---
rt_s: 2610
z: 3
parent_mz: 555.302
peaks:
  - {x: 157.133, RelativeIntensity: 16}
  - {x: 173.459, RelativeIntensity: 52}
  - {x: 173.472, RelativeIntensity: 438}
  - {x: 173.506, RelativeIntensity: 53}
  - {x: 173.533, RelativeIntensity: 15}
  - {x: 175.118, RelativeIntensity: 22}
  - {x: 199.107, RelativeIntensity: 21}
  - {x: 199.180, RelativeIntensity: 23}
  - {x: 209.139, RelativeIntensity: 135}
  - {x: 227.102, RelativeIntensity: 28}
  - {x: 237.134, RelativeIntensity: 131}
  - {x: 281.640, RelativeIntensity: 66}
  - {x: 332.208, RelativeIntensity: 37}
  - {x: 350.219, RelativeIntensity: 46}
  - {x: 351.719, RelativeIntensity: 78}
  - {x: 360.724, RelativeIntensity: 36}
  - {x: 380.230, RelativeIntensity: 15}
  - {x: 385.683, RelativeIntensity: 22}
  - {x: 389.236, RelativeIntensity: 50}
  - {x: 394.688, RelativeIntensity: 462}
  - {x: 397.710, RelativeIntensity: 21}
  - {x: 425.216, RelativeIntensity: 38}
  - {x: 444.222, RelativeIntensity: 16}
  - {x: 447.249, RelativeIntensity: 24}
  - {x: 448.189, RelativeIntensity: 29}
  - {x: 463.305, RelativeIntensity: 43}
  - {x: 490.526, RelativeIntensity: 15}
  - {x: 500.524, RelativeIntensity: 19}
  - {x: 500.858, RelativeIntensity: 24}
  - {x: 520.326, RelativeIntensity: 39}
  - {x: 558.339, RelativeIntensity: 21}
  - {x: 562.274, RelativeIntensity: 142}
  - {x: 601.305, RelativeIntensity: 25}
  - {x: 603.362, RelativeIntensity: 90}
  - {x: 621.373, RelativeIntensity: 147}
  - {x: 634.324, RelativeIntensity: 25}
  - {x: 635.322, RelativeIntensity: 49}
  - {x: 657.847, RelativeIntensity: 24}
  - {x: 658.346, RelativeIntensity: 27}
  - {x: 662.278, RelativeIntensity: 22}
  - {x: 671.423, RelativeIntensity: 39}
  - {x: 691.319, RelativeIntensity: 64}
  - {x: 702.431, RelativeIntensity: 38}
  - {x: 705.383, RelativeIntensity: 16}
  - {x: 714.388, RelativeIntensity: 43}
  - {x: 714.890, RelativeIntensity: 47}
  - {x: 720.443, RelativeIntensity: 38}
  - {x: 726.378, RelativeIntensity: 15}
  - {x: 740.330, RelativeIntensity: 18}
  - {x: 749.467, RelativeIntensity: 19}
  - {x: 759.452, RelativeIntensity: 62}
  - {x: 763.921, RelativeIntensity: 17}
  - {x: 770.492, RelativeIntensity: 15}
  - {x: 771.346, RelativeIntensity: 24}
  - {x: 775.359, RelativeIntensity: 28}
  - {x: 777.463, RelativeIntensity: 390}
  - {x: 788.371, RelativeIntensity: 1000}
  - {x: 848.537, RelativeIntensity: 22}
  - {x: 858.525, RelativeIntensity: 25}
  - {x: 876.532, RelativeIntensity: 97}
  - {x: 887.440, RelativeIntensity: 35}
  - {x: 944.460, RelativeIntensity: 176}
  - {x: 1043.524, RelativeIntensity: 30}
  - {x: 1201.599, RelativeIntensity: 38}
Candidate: HVLLGTVGVPEHSYR
Reliability: 0.99
Formula: C75H118N22O21; Calculated monoisotopic mass: 1662.8842 Da; Neutral mass: 1662.884 Da
What each peak is: y6 at 788.371; y6(2+) at 394.688; b8 at 777.463; y8 at 944.460; b6 at 621.373; y4 at 562.274; a2 at 209.139; b2 at 237.134; b9 at 876.532; b6-H2O at 603.362; b7-H2O(2+) at 351.719; y4(2+) at 281.640; y5 at 691.319; b8-H2O at 759.452; b8(2+) at 389.236; y13(2+) isotope at 714.890; b3 at 350.219; b4 at 463.305; y13(2+) at 714.388; b5 at 520.326; y3 at 425.216; b7-H2O at 702.431; b7 at 720.443; y11 at 1201.599; b3-H2O at 332.208; b7(2+) at 360.724; y7 at 887.440; y9 at 1043.524; internal-PE at 227.102; y12(2+) isotope at 658.346; b9-H2O at 858.525; y11(2+) at 601.305; y6-NH3 at 771.346; y12(2+) at 657.847; y6-H2O(2+) at 385.683; a9 at 848.537; y1 at 175.118; internal-PE-CO at 199.107; a8 at 749.467; y14(2+) at 763.921; y7(2+) at 444.222; y13-H2O(2+) at 705.383; b8-H2O(2+) at 380.230

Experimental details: The sample was taken from Sus scrofa. Recorded for this sample: material: vocal fold; treatment: decellularized. Digest: trypsin. The instrument was Orbitrap Fusion.